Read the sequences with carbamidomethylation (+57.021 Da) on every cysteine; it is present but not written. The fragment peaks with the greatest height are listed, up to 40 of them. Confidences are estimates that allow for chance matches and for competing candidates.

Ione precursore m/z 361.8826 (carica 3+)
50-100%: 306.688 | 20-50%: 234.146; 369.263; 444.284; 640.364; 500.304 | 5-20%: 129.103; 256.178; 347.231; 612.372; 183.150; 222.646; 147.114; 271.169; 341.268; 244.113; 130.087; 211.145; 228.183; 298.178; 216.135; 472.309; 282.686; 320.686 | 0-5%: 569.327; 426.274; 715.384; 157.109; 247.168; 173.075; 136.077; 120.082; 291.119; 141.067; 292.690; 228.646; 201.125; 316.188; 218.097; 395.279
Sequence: RVLMS(-18.01)APLSK, probability 90%
Theoretical neutral mass: 1082.6270 Da
Precursor error: -1.0 ppm
Explained intensity: 70%
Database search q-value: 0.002
Protein: 60S ribosomal protein L26 (LOC113505833, A0A7E5WUF4)
Position in protein: 27-36
Taxon: Trichoplusia ni
Neutral mass: 1082.626 Da
Fragment ions:
b2-17(2+) 120.082
y1-18 129.103
y1-17 130.087
int S(-18.01)A 141.067
y1 147.114
int PL-28 183.150
int LS 201.125
int PL 211.145
y2-18 216.135
y4(2+) 222.646
a2 228.183
y2 234.146
b2 256.178
int PLS 298.178
b6(2+) 320.686
a3 341.268
y3 347.231
b3 369.263
y4-18 426.274
y4 444.284
a4 472.309
b4 500.304
b5 569.327
a6 612.372
b6 640.364
y7 715.384

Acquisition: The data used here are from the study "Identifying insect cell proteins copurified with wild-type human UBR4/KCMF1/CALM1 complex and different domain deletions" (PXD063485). The biological source of the sample is Trichoplusia ni. Conditions of this sample: strain: High Five cells; material: purified recombinant human UBR4/KCMF1/CALM1 complex with copurified insect proteins; extract: HisTrap affinity and size-exclusion purification. Protease used: trypsin. The spectra come from Orbitrap Exploris 480, and fragmentation was by HCD.